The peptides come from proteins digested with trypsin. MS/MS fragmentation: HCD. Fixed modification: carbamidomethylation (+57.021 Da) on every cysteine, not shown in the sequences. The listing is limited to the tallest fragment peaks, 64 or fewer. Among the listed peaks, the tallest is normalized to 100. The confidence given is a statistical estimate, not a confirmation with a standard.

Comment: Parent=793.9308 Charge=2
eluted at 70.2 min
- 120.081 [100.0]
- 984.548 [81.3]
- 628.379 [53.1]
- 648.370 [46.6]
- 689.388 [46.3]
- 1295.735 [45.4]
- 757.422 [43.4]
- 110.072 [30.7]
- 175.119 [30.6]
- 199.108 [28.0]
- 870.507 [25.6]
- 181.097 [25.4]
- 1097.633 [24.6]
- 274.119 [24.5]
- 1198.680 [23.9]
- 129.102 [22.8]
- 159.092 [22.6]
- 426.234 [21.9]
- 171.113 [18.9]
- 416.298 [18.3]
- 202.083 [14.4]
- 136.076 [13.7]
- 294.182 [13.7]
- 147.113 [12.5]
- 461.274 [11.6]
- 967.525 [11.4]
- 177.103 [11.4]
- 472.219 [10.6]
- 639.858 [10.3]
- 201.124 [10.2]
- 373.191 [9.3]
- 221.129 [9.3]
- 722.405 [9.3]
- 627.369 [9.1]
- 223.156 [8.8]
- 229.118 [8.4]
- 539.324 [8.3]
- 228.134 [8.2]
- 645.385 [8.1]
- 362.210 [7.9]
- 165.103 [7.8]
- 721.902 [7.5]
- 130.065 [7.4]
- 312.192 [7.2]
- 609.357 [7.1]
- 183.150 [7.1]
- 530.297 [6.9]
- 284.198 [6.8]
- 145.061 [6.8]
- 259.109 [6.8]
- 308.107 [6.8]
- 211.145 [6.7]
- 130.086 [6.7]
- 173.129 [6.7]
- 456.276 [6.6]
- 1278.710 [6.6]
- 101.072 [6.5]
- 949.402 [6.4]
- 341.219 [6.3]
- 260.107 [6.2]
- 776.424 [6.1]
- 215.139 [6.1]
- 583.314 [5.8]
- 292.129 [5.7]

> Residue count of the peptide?
13 residues in total.

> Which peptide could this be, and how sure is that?
[Carbamyl]-TFPTINIEPDIKR [99%]

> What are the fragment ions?
immonium F 120.081, y8 984.548, y5 628.379, y11++ 648.370, y11 1295.735, y6 757.422, y1 175.119, internal PT 199.108, y7 870.507, internal PT-H2O 181.097, y9 1097.633, b2-H2O 274.119, y10 1198.680, internal PTIN 426.234, internal PT-CO 171.113, y3 416.298, internal PTI-H2O 294.182, y8-NH3 967.525, b4-H2O 472.219, y11-NH3++ 639.858, internal DI-CO 201.124, y12++ isotope 722.405, internal DI 229.118, internal IN 228.134, y12++ 721.902, internal PTI 312.192, b1 145.061, y11-NH3 1278.710, internal INI 341.219, internal TI 215.139, b2 292.129